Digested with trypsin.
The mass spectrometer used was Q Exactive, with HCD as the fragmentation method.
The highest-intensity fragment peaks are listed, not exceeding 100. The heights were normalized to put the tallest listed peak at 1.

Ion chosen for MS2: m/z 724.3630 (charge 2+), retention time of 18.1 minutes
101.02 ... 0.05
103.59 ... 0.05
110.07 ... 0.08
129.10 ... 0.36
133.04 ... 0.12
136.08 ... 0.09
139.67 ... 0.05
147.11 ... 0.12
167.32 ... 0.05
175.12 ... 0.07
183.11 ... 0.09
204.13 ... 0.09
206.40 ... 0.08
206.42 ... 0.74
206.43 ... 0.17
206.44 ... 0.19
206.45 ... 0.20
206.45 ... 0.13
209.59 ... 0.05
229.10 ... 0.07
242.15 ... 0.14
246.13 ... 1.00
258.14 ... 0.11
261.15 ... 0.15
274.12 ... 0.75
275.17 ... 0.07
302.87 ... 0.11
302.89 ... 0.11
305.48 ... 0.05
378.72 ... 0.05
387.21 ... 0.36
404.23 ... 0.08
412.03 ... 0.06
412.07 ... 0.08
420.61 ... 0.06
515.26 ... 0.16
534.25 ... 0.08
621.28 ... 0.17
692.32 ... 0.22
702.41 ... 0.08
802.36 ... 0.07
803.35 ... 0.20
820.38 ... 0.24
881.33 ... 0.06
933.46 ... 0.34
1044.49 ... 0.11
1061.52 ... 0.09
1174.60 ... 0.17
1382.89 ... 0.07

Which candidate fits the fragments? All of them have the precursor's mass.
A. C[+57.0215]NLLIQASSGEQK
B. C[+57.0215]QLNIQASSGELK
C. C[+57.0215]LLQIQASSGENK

C - C[+57.0215]LLQIQASSGENK. Matched b and y ions stand at 2 for A, 1 for B and 12 for C.

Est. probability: 0.99
Fragment annotation: 129.10: y(1)-H2O; 133.04: a(1); 147.11: y(1); 242.15: int(LQ); 246.13: a(2); 261.15: y(2); 274.12: b(2); 387.21: b(3); 515.26: b(4); 534.25: y(5); 621.28: y(6); 692.32: y(7); 802.36: y(8)-H2O; 803.35: y(8)-NH3; 820.38: y(8); 933.46: y(9); 1044.49: y(10)-NH3; 1061.52: y(10); 1174.60: y(11)